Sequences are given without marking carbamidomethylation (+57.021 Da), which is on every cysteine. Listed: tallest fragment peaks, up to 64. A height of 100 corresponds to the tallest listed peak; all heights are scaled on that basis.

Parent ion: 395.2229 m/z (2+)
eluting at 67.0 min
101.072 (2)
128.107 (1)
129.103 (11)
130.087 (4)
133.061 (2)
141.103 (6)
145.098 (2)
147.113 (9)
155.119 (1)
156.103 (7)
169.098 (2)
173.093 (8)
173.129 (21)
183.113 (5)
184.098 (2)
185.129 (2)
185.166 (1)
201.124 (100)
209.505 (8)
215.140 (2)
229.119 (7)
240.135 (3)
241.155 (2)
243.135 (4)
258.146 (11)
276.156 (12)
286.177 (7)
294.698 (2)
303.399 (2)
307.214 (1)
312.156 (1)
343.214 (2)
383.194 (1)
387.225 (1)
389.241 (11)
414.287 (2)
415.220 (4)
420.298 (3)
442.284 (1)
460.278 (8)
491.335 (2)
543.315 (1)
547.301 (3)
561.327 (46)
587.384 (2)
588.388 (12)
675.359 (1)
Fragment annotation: a2 (201.124), y5 (561.327), y2 (276.156), y2-H2O (258.146), y1-H2O (129.103), y3 (389.241), y1 (147.113), internal TA (173.093), y4 (460.278), internal ITA (286.177), b2 (229.119), y1-NH3 (130.087), internal LE (243.135), internal TALE (415.220), internal TA-CO (145.098), internal AL (185.129), internal IT (215.140), y5-H2O (543.315), b3-H2O (312.156), b4-H2O (383.194)
Top candidate: DITALEK
How sure: very high
Other possibilities: -
Molecular formula: C34H60N8O13 | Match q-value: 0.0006 | Precursor neutral mass: 788.431 Da

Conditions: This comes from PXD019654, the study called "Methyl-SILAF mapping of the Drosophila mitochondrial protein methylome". The sample was prepared from Drosophila melanogaster. Proteolytic enzyme: trypsin. Ion dissociation was performed by HCD.